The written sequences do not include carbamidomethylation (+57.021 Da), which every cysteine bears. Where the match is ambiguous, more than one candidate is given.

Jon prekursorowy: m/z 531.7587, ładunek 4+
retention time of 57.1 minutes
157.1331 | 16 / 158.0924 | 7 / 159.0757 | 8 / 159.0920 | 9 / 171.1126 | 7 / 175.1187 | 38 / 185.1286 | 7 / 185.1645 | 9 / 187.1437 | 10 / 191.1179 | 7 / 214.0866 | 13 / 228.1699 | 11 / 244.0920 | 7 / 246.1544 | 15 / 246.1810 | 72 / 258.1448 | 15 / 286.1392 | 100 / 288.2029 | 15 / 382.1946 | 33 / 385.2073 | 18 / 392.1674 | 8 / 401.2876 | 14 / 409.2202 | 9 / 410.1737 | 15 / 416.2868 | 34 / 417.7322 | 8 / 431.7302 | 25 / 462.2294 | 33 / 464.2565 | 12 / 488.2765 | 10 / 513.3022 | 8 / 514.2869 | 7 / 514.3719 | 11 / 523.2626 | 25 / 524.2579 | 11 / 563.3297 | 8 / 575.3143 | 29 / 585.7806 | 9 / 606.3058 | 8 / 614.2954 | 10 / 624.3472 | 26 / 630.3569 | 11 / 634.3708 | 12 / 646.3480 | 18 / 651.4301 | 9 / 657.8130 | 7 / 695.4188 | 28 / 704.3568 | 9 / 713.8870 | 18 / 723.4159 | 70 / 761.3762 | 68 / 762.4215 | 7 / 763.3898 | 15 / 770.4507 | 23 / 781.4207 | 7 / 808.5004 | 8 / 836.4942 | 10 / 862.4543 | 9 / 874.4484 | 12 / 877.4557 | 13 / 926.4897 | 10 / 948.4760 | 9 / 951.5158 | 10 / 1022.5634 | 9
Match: GGHSAIVSTSGN[Deamidated]EDCHIILR - very likely
Mass error: -0.4 ppm
Protein match: Phospho-2-dehydro-3-deoxyheptonate aldolase (aroG, Q1LPQ1)
Organism: Cupriavidus metallidurans
Neutral mass: 2123.006 Da
Order not shown by the fragments: G1-A5, V7-T9, N12-E13, D14-C15
What each peak is:
157.1331 | 16 [?] / 158.0924 | 7 [y1-NH3] / 159.0757 | 8 [?] / 159.0920 | 9 [?] / 171.1126 | 7 [?] / 175.1187 | 38 [y1] / 185.1286 | 7 [?] / 185.1645 | 9 [?] / 187.1437 | 10 [?] / 191.1179 | 7 [?] / 214.0866 | 13 [?] / 228.1699 | 11 [?] / 244.0920 | 7 [?] / 246.1544 | 15 [?] / 246.1810 | 72 [?] / 258.1448 | 15 [?] / 286.1392 | 100 [?] / 288.2029 | 15 [y2] / 382.1946 | 33 [?] / 385.2073 | 18 [?] / 392.1674 | 8 [b5-H2O] / 401.2876 | 14 [y3] / 409.2202 | 9 [?] / 410.1737 | 15 [b5] / 416.2868 | 34 [?] / 417.7322 | 8 [?] / 431.7302 | 25 [?] / 462.2294 | 33 [?] / 464.2565 | 12 [?] / 488.2765 | 10 [?] / 513.3022 | 8 [?] / 514.2869 | 7 [?] / 514.3719 | 11 [y4] / 523.2626 | 25 [b6] / 524.2579 | 11 [?] / 563.3297 | 8 [?] / 575.3143 | 29 [?] / 585.7806 | 9 [y9^2] / 606.3058 | 8 [?] / 614.2954 | 10 [y10^2] / 624.3472 | 26 [?] / 630.3569 | 11 [?] / 634.3708 | 12 [?] / 646.3480 | 18 [?] / 651.4301 | 9 [y5] / 657.8130 | 7 [y11^2] / 695.4188 | 28 [?] / 704.3568 | 9 [?] / 713.8870 | 18 [?] / 723.4159 | 70 [?] / 761.3762 | 68 [?] / 762.4215 | 7 [?] / 763.3898 | 15 [?] / 770.4507 | 23 [?] / 781.4207 | 7 [?] / 808.5004 | 8 [?] / 836.4942 | 10 [?] / 862.4543 | 9 [?] / 874.4484 | 12 [?] / 877.4557 | 13 [?] / 926.4897 | 10 [y7] / 948.4760 | 9 [?] / 951.5158 | 10 [?] / 1022.5634 | 9 [?]

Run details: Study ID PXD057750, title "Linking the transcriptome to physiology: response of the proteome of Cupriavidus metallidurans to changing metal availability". The sample was taken from Cupriavidus metallidurans CH34. The sample: medium: Tris-buffered mineral salt medium with sodium gluconate. The protease here was trypsin. The measurements used Orbitrap Exploris 480 as the mass spectrometer and HCD for fragmentation.